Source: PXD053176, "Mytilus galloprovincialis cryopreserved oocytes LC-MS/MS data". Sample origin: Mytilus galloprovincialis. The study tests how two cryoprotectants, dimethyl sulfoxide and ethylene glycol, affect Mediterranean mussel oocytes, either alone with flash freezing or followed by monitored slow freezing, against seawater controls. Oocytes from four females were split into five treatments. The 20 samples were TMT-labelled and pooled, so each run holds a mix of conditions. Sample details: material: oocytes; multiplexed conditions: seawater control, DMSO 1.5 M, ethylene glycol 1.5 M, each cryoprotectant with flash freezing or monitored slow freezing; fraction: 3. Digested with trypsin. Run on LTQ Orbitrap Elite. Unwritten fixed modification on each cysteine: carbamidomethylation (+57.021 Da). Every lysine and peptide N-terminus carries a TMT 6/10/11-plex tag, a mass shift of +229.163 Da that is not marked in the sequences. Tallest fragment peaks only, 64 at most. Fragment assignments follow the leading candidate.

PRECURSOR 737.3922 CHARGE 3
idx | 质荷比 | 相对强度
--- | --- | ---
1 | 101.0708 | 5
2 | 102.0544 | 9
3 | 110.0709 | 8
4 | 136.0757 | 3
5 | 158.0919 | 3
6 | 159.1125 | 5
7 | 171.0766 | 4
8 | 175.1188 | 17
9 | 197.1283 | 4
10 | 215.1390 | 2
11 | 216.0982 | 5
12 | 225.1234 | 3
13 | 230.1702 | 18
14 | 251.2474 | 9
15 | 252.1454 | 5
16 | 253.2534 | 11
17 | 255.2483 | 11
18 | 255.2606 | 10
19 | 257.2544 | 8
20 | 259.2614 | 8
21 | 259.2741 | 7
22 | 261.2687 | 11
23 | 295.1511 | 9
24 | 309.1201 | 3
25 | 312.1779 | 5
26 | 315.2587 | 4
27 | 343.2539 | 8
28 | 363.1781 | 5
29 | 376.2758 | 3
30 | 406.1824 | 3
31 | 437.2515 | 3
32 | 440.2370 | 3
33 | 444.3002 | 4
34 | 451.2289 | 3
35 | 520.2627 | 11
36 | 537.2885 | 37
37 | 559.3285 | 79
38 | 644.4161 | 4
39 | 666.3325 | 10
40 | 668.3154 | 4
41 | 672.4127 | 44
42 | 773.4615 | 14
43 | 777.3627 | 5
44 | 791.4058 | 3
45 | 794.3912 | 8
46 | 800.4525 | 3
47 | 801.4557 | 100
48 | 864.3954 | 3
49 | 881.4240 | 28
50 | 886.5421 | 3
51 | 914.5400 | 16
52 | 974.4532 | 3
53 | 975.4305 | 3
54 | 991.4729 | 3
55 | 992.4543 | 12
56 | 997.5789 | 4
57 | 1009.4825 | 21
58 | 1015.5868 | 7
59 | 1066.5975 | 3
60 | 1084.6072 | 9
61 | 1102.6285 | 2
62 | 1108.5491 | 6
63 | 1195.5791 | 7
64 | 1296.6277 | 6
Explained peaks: 175.12 y1, 312.18 y2, 440.24 y3, 537.29 y4, 666.33 y5, 794.39 y6, 881.42 y7, 1009.48 y8, 1108.55 y9, 1195.58 y10, 1296.63 y11, 343.25 b1, 444.30 b2, 559.33 b3, 672.41 b4, 801.46 b5, 914.54 b6, 1015.59 b7, 1102.63 b8, 158.09 y1-NH3, 295.15 y2-NH3, 520.26 y4-NH3, 777.36 y6-NH3, 864.40 y7-NH3, 991.47 y8-H2O, 992.45 y8-NH3, 997.58 b7-H2O, 1084.61 b8-H2O, 315.26 a1, 644.42 a4, 773.46 a5, 886.54 a6, 197.13 internal LT-H2O, 215.14 internal LT, 216.10 internal QS, 363.18 internal PQH, 101.07 immonium Q, 102.05 immonium E, 110.07 immonium H, 230.17 intact tag
Proposed peptides:
1. LTDIELTSVQSQEPQHR | confident, 99%
Mods: only the fixed ones; Formula: C91[13C]4H157N26[15N]O33; Precursor error: +0.3 ppm; Backbone bonds with an ion: 16 of 16; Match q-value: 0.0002; Protein: Protein NDRG3 (MGAL_10B060795, A0A8B6D3I7); Protein positions: 4-20; Observed mass: 2209.155 Da; Stretches of unproven order: none